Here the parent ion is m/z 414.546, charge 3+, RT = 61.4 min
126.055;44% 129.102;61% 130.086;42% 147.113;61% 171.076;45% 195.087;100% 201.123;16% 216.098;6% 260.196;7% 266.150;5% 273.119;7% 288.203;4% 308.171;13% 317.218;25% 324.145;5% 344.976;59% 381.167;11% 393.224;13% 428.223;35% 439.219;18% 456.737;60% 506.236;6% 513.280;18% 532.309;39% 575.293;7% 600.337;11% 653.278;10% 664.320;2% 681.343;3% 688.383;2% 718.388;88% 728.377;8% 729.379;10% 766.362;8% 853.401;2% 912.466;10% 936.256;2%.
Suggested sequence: ESLGHWSQGLK
Est. probability: 99%
Other candidates: none in contention
Cleavages seen: 8 of 10
From protein: Aprataxin (APTX, Q7Z2E3)
Protein positions: 176-186
Organism: Homo sapiens
Residues whose order the peaks leave open: E1-S2, S7-Q8
What each peak is: y1 +K = 147.113, y2 +L = 260.196, y3 +G = 317.218, y5 +SQ = 532.309, y6 +W = 718.388, y7²⁺ +H = 428.223, y8 +G = 912.466, y8²⁺ = 456.737, y9²⁺ +L = 513.280, y1-H2O = 129.102, y1-NH3 = 130.086, b5-H2O = 506.236, internal GH = 195.087, internal SL = 201.123, internal SQ = 216.098, internal SQG = 273.119, internal LGH = 308.171, internal HW = 324.145, internal GHW = 381.167

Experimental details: The biological material was derived from Homo sapiens. Conditions of this sample: strain: MDA-MB-231; material: cell lysate; extract: RNA pull-down with biotinylated antisense probe, on-bead tryptic digest. Proteolysis was carried out with trypsin. How were the spectra acquired? On Orbitrap Exploris 480, using HCD.